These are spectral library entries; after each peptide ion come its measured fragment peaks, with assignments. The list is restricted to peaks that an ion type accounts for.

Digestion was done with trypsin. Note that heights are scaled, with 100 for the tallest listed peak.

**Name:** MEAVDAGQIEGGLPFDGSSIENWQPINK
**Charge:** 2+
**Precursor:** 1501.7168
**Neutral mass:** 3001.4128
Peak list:
129.1022 <4> y_1-H2O
183.1487 <4> LP-CO internal
211.1437 <5> LP internal
226.1184 <2> QP internal
243.1453 <2> y_2-H2O
244.1289 <5> y_2-NH3
257.1238 <5> AGQ internal
261.0898 <12> b_2
261.1553 <26> y_2
286.1398 <4> AVD internal
325.1858 <13> PIN internal
332.1269 <20> b_3
372.1511 <7> DAGQ internal
374.2390 <4> y_3
403.2003 <5> a_4
431.1956 <7> b_4
453.2820 <4> y_4-H2O
454.2654 <6> y_4-NH3
471.2917 <100> y_4
528.2101 <4> b_5-H2O
546.2226 <7> b_5
582.3232 <13> y_5-NH3
599.2487 <6> b_6-H2O
599.3514 <8> y_5
617.2581 <7> b_6
674.2816 <4> b_7
785.4309 <9> y_6
802.3375 <18> b_8
882.4429 <2> y_7-NH3
897.4148 <4> b_9-H2O
899.4738 <14> y_7
915.4221 <11> b_9
1028.5159 <14> y_8
1044.4628 <6> b_10
1158.5116 <9> b_12
1228.6327 <8> y_10
1253.5876 <2> b_13-H2O
1271.5924 <8> b_13
1372.6837 <18> y_12
1487.7108 <8> y_13
1714.8077 <7> y_15-NH3
1731.8312 <33> y_15
1844.9144 <5> y_16
1958.9570 <7> y_18
Assignment confidence: secure, 99%